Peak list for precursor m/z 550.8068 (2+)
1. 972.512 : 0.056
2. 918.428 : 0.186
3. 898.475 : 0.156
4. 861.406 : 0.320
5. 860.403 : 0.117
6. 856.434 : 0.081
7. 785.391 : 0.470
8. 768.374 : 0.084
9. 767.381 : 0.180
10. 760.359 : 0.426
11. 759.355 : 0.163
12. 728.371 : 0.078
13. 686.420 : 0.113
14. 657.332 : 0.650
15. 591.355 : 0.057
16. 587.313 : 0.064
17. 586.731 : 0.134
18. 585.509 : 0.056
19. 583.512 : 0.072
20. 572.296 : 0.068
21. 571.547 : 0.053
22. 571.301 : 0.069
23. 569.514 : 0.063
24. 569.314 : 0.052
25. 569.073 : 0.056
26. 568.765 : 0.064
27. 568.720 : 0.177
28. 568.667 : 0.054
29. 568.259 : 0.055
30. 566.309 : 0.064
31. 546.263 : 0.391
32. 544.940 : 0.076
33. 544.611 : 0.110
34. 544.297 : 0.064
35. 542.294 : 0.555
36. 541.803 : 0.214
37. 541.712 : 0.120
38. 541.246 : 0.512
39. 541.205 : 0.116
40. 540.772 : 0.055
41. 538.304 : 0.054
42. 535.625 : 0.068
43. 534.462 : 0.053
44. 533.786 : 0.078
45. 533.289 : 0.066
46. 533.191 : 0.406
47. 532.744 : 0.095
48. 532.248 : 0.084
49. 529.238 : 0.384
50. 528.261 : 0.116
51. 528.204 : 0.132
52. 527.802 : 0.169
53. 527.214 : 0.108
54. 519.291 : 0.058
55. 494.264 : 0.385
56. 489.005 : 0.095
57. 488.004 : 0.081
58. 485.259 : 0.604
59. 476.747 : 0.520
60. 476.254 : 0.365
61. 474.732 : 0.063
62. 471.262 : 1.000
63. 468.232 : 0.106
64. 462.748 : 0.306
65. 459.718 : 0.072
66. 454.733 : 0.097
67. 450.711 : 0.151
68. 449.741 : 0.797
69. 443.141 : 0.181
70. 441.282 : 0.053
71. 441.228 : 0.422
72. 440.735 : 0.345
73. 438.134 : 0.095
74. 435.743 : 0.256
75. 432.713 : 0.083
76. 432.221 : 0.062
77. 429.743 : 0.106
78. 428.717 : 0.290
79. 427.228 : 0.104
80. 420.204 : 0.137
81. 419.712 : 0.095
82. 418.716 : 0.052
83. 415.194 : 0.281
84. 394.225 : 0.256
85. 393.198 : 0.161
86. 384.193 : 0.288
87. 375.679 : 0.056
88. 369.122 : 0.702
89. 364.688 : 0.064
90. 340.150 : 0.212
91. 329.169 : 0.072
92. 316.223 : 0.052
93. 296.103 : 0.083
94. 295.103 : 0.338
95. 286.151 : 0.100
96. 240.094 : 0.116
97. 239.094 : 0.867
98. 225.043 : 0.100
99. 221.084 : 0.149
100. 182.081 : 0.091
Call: REENKQIAL
Certainty: confident
Mods: none
Molecular formula: C46H81N15O16
Theoretical neutral mass: 1099.5986 Da
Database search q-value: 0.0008
From protein: DNA topoisomerase 1 (TOP1, P11387)
Position in protein: 708-716
Identified fragments: y3 = 316.223; y6 = 686.420; b2 = 286.151; b3 = 415.194; b4 = 529.238; b5 = 657.332; b5++ = 329.169; b6 = 785.391; b6++ = 393.198; b7 = 898.475; b7++ = 449.741; b8++ = 485.259; b6-H2O = 767.381; b6-H2O++ = 384.193; b7-H2O++ = 440.735; b7-NH3++ = 441.228; b8-H2O++ = 476.254; b8-NH3++ = 476.747; precursor-H2O++ = 541.803; precursor-NH3++ = 542.294; internal KQIA = 441.282

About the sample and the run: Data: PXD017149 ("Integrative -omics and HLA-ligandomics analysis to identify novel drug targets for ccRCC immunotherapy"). The sample was taken from Homo sapiens. Sample conditions: material: tumor tissue; clinical group: clear cell renal cell carcinoma; extract: HLA class I peptides (W6/32 immunoprecipitation). Note that the peptides were measured with no protease digestion. Spectra were acquired by CID fragmentation; the instrument was LTQ Orbitrap.